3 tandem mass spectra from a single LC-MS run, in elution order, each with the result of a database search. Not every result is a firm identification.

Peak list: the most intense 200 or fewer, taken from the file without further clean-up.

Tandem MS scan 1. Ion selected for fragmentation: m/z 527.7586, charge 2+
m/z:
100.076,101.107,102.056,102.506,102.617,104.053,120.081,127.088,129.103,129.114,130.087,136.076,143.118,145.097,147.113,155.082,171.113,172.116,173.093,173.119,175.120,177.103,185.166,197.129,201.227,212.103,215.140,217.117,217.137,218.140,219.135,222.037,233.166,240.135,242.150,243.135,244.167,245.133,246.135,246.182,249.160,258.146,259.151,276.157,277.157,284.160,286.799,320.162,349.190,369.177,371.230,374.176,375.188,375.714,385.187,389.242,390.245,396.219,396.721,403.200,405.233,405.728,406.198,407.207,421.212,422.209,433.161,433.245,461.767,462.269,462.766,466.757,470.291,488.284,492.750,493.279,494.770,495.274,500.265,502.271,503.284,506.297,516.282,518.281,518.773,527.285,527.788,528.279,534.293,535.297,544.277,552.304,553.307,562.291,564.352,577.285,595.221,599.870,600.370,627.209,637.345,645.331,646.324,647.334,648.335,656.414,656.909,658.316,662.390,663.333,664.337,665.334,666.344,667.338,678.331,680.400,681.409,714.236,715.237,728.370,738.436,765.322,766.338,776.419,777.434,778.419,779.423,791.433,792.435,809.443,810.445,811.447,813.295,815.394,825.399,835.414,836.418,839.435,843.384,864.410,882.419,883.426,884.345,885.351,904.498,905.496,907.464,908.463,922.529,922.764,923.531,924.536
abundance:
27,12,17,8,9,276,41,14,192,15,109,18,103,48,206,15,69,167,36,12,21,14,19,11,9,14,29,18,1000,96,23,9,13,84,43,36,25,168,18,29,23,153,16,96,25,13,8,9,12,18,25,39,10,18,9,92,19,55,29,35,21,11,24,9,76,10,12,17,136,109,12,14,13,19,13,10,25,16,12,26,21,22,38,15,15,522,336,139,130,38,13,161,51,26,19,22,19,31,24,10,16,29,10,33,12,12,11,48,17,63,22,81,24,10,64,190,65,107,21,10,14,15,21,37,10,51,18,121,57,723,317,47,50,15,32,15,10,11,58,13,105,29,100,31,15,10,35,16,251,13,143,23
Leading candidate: ATGFTDTDVK, probability 90%
Peak annotations:
immonium K: 101.107
immonium F: 120.081
y1-H2O: 129.103
y1-NH3: 130.087
a2: 145.097
y1: 147.113
b2-H2O: 155.082
b2: 173.093
b3-H2O: 212.103
y2: 246.182
y5: 577.285
y6: 678.331
y7: 825.399
y8-H2O: 864.410
y8: 882.419
y8 13C: 883.426
Apparently also in the isolation window: MIEKYIEK, charge 2, m/z 527.29; its peaks: b2 245.133, y2 276.157, b3 374.176, y3 389.242, b4 502.271, y4 552.304, b5 665.334, y5 680.400, b6 778.419, y6 809.443, b7 907.464, y7 922.529

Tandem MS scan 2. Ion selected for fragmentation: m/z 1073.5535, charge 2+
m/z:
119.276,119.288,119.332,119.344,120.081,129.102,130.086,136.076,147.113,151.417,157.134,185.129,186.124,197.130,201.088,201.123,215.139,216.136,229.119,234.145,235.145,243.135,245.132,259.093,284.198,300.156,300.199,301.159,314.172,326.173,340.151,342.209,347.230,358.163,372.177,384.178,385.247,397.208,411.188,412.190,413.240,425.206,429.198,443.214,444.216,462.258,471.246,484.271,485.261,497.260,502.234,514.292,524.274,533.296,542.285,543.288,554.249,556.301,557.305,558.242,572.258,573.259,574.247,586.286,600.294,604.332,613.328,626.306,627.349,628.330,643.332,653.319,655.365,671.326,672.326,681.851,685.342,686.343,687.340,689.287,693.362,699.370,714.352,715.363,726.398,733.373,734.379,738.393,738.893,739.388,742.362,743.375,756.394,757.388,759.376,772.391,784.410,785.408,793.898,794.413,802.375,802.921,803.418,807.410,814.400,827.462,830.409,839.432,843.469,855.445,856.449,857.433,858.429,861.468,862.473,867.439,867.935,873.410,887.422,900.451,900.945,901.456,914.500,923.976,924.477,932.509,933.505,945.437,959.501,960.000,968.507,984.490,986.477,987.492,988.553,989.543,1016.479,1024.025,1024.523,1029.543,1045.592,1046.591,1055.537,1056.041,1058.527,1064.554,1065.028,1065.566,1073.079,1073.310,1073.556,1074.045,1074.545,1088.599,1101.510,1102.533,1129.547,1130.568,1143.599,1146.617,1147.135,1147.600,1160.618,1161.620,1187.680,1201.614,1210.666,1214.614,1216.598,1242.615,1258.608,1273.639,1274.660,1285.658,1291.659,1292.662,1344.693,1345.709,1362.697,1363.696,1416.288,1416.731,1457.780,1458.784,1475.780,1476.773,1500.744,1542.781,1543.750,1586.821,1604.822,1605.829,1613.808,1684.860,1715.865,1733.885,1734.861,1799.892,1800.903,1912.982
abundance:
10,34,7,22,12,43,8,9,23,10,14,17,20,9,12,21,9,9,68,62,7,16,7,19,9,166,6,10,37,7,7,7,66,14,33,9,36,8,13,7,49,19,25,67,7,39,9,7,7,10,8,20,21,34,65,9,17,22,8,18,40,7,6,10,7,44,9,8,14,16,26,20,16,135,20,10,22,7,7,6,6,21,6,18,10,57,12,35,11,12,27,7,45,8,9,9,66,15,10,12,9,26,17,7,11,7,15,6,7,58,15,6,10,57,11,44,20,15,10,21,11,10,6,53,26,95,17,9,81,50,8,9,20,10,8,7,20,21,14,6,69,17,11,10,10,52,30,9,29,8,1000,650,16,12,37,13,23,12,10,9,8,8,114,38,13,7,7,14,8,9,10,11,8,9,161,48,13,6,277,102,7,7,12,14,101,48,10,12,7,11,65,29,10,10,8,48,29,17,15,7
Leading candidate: no confident match

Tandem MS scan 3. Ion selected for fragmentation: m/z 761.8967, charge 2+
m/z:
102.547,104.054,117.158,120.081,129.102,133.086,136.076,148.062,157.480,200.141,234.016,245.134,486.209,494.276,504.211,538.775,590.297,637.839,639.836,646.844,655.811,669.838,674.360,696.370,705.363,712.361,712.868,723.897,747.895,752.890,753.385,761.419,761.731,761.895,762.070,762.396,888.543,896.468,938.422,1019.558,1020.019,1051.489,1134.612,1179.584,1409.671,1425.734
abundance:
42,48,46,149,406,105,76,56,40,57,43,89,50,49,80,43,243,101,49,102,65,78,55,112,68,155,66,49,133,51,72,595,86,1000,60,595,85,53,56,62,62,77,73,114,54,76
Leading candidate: no confident match

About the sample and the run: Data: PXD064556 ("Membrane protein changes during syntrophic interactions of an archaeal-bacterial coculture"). The study covers Nitratidesulfovibrio vulgaris str. Hildenborough and Methanococcus maripaludis S2. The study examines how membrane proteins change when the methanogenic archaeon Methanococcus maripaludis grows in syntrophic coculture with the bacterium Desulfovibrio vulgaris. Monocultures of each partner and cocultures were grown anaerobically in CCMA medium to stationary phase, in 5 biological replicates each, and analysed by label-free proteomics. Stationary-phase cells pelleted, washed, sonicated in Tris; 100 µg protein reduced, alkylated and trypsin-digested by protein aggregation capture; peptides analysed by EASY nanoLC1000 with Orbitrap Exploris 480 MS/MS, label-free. The sample: treatment: monoculture; material: whole cells; medium: CCMA medium, anaerobic, 37 °C; time: stationary phase. Protein cleavage by trypsin. Recorded with HCD fragmentation (instrument: Orbitrap Exploris 480).